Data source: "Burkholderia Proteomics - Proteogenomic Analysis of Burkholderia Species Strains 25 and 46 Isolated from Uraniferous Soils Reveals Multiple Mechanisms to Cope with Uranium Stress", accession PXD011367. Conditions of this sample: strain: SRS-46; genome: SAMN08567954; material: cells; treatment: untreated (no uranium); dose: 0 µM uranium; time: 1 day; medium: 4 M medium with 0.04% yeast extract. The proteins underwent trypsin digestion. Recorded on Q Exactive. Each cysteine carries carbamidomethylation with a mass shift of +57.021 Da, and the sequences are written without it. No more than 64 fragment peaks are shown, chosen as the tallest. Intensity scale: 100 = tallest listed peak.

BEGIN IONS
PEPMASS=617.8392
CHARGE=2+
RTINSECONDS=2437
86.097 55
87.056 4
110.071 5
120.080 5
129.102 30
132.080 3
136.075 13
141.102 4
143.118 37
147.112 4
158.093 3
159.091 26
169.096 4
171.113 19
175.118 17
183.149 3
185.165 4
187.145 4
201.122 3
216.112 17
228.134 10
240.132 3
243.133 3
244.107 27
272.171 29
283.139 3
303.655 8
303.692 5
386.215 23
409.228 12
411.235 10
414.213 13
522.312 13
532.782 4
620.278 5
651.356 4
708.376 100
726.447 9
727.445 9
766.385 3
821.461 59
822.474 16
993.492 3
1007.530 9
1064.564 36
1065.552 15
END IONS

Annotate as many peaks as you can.
immonium L/I at 86.097; immonium H at 110.071; a2 at 143.118; y1-NH3 at 158.093; immonium W at 159.091; b2 at 171.113; y1 at 175.118; internal GW-CO at 216.112; b3 at 228.134; internal EL at 243.133; internal GW at 244.107; y2 at 272.171; a4 at 386.215; y3 at 409.228; y7++ at 411.235; b4 at 414.213; y4 at 522.312; y9++ at 532.782; y5 at 651.356; y6 at 708.376; y7 at 821.461; y8 at 1007.530; y9 at 1064.564

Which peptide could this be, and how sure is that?
AVGWIGELHPR
ID confidence: 0.99

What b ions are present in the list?
b2, b3 and b4.